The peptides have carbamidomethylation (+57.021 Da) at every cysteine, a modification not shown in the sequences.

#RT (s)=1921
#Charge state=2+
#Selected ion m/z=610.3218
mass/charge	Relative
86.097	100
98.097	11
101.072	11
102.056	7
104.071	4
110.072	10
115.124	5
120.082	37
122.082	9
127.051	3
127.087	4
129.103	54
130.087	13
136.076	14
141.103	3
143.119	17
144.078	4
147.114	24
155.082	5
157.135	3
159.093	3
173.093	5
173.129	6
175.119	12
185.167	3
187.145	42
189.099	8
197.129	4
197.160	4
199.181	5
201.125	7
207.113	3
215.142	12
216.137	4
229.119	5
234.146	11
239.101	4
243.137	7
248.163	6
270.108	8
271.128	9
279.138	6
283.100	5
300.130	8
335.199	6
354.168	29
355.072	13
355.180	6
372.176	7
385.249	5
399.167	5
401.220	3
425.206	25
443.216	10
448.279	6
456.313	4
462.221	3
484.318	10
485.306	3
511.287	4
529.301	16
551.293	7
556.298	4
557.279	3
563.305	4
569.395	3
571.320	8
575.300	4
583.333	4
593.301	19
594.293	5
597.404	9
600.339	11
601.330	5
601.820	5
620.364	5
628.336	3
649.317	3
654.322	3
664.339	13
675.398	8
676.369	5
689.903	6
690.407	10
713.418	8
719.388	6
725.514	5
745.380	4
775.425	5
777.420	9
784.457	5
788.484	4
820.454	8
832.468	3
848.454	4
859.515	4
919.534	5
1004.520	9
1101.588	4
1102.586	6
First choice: unidentified
Precursor neutral mass: 1218.629 Da

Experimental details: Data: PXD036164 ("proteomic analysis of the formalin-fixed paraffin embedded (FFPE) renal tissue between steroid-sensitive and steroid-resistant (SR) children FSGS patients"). Taxonomy: Homo sapiens. Conditions of this sample: material: kidney biopsy, formalin-fixed paraffin-embedded; clinical group: focal segmental glomerulosclerosis (children). The proteins were cleaved with trypsin. These are HCD spectra acquired on Q Exactive HF.